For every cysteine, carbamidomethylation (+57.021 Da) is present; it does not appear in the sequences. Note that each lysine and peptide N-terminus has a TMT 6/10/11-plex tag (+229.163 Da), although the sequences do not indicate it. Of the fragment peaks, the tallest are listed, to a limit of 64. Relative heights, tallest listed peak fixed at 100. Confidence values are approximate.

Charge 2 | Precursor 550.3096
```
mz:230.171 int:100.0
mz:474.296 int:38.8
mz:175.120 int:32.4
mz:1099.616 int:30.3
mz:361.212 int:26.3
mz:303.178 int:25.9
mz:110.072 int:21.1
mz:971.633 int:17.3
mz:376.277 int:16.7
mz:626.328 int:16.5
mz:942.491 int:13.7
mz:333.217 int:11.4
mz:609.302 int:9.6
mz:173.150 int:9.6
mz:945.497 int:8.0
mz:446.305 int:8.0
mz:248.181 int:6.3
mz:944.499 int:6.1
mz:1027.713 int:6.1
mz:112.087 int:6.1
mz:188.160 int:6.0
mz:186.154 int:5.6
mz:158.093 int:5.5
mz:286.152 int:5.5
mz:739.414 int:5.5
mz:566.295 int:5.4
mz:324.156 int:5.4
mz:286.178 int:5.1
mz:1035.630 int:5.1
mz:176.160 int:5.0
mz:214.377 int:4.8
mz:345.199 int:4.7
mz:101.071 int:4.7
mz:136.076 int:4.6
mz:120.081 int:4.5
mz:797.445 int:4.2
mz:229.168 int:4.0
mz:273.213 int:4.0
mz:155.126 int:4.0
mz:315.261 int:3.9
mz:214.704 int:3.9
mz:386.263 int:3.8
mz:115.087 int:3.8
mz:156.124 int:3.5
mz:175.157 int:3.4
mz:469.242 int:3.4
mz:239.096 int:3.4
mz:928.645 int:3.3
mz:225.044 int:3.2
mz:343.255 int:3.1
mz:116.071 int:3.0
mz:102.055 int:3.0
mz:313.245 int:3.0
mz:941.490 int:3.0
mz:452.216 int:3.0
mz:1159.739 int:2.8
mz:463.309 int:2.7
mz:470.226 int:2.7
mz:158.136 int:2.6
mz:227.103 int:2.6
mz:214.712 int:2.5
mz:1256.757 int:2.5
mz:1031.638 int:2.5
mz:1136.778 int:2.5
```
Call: MLPPEQR [85%]
Mods: only the fixed ones
Monoisotopic mass: 1098.6059 Da
Precursor mass error: -1.1 ppm
Intensity explained: 59%
Cleavages seen: 4 of 6
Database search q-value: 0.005
Order not fixed by the main ion series: P3-E5
Ions assigned:
mz,ion
101.07,Q immonium
102.06,E immonium
112.09,R-NH3 immonium
158.09,y1-NH3
175.12,y1
230.17,intact tag
286.15,y2-NH3
303.18,y2
324.16,int. PPE
333.22,a1
361.21,b1
446.31,a2
452.22,int. PPEQ
474.30,b2
609.30,y5-NH3
626.33,y5
739.41,y6
797.45,b5
1099.62,p

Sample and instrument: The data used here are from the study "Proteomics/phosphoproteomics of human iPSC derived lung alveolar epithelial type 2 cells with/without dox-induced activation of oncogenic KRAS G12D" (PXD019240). The sample was taken from Homo sapiens. Sample conditions: strain: iPSC line with NKX2-1 GFP and SFTPC tdTomato reporters; material: iPSC-derived alveolar epithelial type 2 cells; genotype: doxycycline-inducible KRAS G12D in AAVS1; extract: whole proteome; tmt mix: doxycycline vs vehicle. enzyme=trypsin. Spectra from Q Exactive HF-X. Fragments with a clear isotope pattern were recalculated as singly charged ions.